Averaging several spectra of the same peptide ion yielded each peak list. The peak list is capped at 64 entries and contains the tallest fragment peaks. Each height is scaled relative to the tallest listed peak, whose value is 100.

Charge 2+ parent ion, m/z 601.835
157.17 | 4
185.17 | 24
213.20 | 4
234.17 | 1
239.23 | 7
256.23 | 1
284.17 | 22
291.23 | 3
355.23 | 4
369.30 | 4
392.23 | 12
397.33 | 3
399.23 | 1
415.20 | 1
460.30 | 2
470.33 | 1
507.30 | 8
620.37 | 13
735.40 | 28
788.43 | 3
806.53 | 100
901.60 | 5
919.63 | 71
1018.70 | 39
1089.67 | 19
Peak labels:
234.17: y2
291.23: y3
392.23: y4
507.30: y5
620.37: y6
735.40: y7
806.53: y8
919.63: y9
1018.70: y10
1089.67: y11
185.17: b2
284.17: b3
397.33: b4
788.43: y8-H2O
901.60: y9-H2O
157.17: a2
256.23: a3
369.30: a4
Peptide call: IAVIADLDTGSK (confidence 0.99)
PTMs: none
Elemental formula: C52H91N13O19
Monoisotopic mass: 1201.6554 Da
Intensity explained: 95%
Bonds covered: 10 of 11
From protein: Soluble calcium-activated nucleotidase 1 (Cant1, Q8K4Y7)
Position in protein: 109-120

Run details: organism=Rattus norvegicus. Fragment ions were generated by CID. The fragment scans are low resolution (about ±0.5 m/z).